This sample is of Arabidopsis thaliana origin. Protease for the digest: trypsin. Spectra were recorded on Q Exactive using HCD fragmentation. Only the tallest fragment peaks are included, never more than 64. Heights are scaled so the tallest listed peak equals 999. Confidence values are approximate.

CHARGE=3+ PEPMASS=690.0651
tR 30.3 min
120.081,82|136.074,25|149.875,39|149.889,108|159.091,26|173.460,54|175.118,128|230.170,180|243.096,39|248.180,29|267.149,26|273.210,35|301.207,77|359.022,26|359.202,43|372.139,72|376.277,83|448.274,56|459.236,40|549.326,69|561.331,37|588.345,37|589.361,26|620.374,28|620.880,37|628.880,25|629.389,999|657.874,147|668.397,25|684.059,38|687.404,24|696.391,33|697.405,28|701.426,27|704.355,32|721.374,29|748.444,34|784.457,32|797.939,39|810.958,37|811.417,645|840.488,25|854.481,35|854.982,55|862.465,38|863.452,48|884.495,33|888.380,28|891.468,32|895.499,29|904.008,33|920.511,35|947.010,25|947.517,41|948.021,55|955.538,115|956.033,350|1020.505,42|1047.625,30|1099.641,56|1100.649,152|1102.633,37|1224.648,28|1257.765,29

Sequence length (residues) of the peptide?
The peptide has 14 residues.

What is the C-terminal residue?
R, that is, arginine.

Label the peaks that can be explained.
175.118 = y1+ | 561.331 = y5+ | 1047.625 = y7+ | 1257.765 = y9+ | 629.389 = y9++ | 810.958 = y12++ | 884.495 = y13++ | 301.207 = b1+ | 448.274 = b2+ | 549.326 = b3+ | 696.391 = b4+ | 811.417 = b5+ | 797.939 = b10++ | 854.481 = b11++ | 904.008 = b12++ | 620.374 = y9-H2O++ | 620.880 = y9-NH3++ | 895.499 = b12-NH3++ | 273.210 = a1+ | 668.397 = a4+ | 684.059 = precursor-H2O+++ | 120.081 = imm F | 230.170 = cleaved tag | 854.982 = b11++ iso1

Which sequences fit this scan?
(+229.16)-AFTFDPIK(+229.16)ESIVSR, confident